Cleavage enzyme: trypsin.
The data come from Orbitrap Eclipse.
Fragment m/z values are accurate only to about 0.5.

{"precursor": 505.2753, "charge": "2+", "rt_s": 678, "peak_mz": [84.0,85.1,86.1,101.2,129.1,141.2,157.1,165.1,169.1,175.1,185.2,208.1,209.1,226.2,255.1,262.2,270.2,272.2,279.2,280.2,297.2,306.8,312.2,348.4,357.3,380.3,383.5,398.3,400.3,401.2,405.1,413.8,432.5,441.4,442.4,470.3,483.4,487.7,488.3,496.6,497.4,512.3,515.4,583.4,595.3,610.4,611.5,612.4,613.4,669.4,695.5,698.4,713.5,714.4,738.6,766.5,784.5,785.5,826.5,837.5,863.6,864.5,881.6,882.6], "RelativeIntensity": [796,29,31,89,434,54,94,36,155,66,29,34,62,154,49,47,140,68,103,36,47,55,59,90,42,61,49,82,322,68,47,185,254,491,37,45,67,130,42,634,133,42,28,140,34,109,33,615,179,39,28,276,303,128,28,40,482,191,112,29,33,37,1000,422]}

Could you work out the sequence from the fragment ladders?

The 2+ precursor at m/z 505.2753 corresponds to a neutral mass of 1008.536 Da.

Reading from the C-terminal end, the y series starts at water plus a proton (19.018):
y1 175.1: +156.1 = R
y2 272.2: +97.1 = P
y3 400.3: +128.1 = K/Q
y4 515.4: +115.1 = D
y5 612.4: +97.0 = P
y6 713.5: +101.1 = T
y7 784.5: +71.0 = A
y8 881.6: +97.1 = P
Last y -> MH+ (whole peptide): 127.9 = K/Q

Series: b; read from: N-terminus; start: a proton (1.007):
b2 226.2: +225.2 = possibly K/Q + P
b3 297.2: +71.0 = A
b4 398.3: +101.1 = T
b6 610.4: +212.1 = possibly D + P, or L/I + V
Beyond the last b ion, up to the whole peptide (MH+, less water): 381.1 = a stretch of undetermined residues

The peptide KPATPDQPR is the match, with a theoretical mass of 1008.535 Da. Note that the steps do not separate K from Q.

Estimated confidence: very strong
Fragment annotation:
881.6,y8
496.6,precursor-H2O++
612.4,y5
441.4,y8++
784.5,y7
882.6,y8 isotope
400.3,y3
713.5,y6
432.5,y8-H2O++
785.5,y7 isotope
613.4,y5 isotope
226.2,b2
714.4,y6 isotope
610.4,b6
279.2,b3-H2O
157.1,y1-H2O
348.4,y6-H2O++
101.2,a1
398.3,b4
272.2,y2
401.2,y3 isotope
175.1,y1
380.3,b4-H2O
306.8,y5++
255.1,y2-NH3
297.2,b3
357.3,y6++
766.5,y7-H2O
864.5,y8-NH3
595.3,y5-NH3
863.6,y8-H2O
611.5,b6 isotope
515.4,y4